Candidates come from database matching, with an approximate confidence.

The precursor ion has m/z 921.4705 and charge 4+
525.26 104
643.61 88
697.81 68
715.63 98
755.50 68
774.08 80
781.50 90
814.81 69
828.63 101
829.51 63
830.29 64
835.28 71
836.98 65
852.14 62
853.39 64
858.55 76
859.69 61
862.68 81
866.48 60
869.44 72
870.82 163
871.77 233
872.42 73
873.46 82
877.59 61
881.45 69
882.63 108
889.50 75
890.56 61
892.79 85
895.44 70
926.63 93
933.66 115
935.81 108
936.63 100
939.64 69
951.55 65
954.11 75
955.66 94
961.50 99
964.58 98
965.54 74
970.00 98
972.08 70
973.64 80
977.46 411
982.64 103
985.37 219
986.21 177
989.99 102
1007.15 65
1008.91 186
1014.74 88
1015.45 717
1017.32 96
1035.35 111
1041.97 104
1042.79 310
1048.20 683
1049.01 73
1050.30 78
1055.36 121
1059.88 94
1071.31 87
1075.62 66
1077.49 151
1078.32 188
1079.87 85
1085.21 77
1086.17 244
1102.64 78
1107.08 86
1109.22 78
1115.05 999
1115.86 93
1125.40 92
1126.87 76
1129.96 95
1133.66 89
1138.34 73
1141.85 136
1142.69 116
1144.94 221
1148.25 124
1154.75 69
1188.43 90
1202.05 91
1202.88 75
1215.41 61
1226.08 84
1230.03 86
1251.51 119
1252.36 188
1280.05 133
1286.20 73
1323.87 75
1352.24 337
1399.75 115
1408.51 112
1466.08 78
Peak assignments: y6 = 755.50, y7 = 869.44, y17^2+ = 985.37, y18^2+ = 1041.97, y19^2+ = 1077.49, y22^2+ = 1251.51, y23^2+ = 1280.05, y24^3+ = 882.63, y27^3+ = 977.46, y29^3+ = 1048.20, y31^3+ = 1115.05, b6-NH3 = 525.26, b10-NH3 = 964.58, b10-NH3 13C = 965.54
First choice: NGAVSLVINLGSGAFEALVEPVN(deam)GKFNDNAWHDVK 0.60; alternatively N(deam)GAVSLVINLGSGAFEALVEPVNGKFNDNAWHDVK 0.20; alternatively NGAVSLVINLGSGAFEALVEPVNGKFN(deam)DNAWHDVK 0.05
Localization is not certain.

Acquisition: The study's record names Mus musculus and Rattus norvegicus. The sample: material: brain membrane fraction; treatment: affinity purification with anti-NRX1A; method: Orbitrap Elite, CID top10. For digestion, trypsin was used. Fragmentation mode: CID. Fragment masses are of low resolution, good to about 0.5 m/z.